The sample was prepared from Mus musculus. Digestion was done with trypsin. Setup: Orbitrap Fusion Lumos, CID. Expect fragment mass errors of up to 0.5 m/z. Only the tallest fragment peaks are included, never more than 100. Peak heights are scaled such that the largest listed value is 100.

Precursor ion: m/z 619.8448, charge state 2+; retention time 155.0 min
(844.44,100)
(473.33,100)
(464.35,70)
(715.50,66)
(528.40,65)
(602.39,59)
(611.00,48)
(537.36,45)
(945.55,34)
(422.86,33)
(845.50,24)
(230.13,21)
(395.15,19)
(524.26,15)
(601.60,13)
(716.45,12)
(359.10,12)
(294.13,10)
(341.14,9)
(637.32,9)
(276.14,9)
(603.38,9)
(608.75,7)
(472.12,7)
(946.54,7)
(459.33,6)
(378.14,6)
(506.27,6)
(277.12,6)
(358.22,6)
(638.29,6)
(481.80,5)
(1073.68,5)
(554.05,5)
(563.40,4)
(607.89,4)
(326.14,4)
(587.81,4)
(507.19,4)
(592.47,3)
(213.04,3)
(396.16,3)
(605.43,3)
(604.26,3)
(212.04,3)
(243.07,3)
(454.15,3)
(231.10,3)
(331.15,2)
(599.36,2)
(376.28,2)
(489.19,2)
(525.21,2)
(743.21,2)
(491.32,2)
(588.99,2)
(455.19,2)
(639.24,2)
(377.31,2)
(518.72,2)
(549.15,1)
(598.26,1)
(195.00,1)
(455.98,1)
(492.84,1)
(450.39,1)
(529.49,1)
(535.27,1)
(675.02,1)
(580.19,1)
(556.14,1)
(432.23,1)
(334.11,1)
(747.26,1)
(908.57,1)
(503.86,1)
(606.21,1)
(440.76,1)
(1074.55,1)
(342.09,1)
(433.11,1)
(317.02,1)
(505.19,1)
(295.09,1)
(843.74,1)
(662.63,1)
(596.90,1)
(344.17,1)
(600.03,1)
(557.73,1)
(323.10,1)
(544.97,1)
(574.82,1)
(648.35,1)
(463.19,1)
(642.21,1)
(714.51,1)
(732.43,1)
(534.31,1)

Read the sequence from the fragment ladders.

Precursor record: m/z 619.8448 | charge 2+ | neutral mass 1237.675 Da.

y ladder as read from the C-terminus, with water plus a proton (19.018) as the base:
y2 294.13: +275.11 = a gap that may be C(+57.02) + D, or F + Q, or M(+15.99) + Q (this step gives no order)
y3 395.15: +101.02 = T
y4 524.26: +129.11 = E
y5 637.32: +113.06 = L/I
Subtract the last y ion from the whole peptide (MH+): 601.36 = tentatively W + W, after taking off the terminal +229.16

b series from the N-terminal end, starting value H+ (1.007):
b1 331.15: +330.14 = T with the terminal +229.16
b? 602.39: +271.24 = a gap that may be D + R (this step gives no order)
b? 715.50: +113.11 = L/I
b? 844.44: +128.94 = E
b? 945.55: +101.11 = T
b? 1073.68: +128.13 = Q
Mass difference, last b ion to MH+ minus H2O: 146.99 = F

The steps fix [TMT6plex]-T[gap 271.24]LETQF, where a mass stands for residues that they leave open. L stands for leucine or isoleucine, which have the same mass.

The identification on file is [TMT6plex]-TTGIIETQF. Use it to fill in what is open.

TGI accounts for the 271.24 gap (calc. 271.153).
Peptide mass: 1237.676 Da (calculated).

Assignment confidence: 0.99
Annotation: 276.14 y2-H2O, 294.13 y2, 331.15 b1, 378.14 y3-NH3, 395.15 y3, 396.16 y3+i, 506.27 y4-H2O, 524.26 y4, 525.21 y4+i, 602.39 b4, 603.38 b4+i, 611.00 precursor-H2O²⁺, 637.32 y5, 715.50 b5, 716.45 b5+i, 844.44 b6, 845.50 b6+i, 945.55 b7, 946.54 b7+i, 1073.68 b8, 1074.55 b8+i